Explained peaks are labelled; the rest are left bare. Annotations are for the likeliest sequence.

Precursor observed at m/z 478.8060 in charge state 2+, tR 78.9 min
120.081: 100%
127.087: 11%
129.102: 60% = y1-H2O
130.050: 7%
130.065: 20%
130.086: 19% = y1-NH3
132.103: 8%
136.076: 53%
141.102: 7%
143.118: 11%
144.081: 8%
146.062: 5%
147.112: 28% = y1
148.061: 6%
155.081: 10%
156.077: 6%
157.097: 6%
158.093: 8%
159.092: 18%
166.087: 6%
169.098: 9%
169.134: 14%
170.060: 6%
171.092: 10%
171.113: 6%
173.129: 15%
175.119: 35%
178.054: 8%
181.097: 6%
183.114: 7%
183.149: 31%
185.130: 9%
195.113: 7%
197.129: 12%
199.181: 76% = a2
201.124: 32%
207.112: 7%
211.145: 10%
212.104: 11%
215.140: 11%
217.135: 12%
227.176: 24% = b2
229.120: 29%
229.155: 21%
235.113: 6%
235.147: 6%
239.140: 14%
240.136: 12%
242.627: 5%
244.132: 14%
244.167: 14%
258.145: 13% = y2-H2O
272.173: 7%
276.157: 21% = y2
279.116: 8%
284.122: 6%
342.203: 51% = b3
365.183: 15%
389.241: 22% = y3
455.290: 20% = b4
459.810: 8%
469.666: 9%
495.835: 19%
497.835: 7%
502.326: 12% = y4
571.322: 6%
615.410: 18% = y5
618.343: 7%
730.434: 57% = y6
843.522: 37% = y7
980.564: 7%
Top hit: LLDLLLEK [0.99]
Chemical formula: C45H81N9O13
Bond coverage: 7 of 7
Source protein: DNA-directed DNA polymerase (POL5, A0ABP0DGV3)
Position in protein: 180-187
Measured neutral mass: 955.597 Da

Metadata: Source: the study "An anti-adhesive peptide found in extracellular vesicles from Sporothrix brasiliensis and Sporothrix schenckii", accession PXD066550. Taxonomy: Sporothrix sp. Protease for the digest: trypsin. The measurements used Orbitrap Exploris 480 as the mass spectrometer and HCD for fragmentation.